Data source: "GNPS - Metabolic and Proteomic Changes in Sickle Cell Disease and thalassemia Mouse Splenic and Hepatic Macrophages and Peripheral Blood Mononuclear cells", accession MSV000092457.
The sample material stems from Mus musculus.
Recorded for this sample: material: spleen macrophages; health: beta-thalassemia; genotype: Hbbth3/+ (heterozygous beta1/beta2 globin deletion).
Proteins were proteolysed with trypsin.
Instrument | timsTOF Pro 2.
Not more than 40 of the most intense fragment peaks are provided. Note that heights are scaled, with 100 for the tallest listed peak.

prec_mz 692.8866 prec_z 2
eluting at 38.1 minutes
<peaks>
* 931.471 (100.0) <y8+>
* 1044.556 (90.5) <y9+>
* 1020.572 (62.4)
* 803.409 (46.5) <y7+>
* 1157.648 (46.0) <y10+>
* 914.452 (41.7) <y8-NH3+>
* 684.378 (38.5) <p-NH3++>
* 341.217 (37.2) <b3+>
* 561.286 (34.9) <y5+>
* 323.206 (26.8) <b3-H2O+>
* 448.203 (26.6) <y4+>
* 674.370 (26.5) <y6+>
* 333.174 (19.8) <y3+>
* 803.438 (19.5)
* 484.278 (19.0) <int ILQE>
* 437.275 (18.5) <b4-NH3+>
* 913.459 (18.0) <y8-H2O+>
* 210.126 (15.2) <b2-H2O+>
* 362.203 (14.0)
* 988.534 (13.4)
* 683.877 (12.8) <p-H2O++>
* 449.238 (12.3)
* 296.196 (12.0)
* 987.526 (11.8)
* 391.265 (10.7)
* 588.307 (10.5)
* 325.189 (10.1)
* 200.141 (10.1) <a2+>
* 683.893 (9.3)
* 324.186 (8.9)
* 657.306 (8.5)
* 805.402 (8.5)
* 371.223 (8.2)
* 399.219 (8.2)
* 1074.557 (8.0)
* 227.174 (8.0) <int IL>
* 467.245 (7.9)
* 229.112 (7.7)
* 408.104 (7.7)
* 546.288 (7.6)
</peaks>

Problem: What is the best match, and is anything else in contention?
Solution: QVILQELLDGEK, probability 0.99

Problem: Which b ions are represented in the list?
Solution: b3.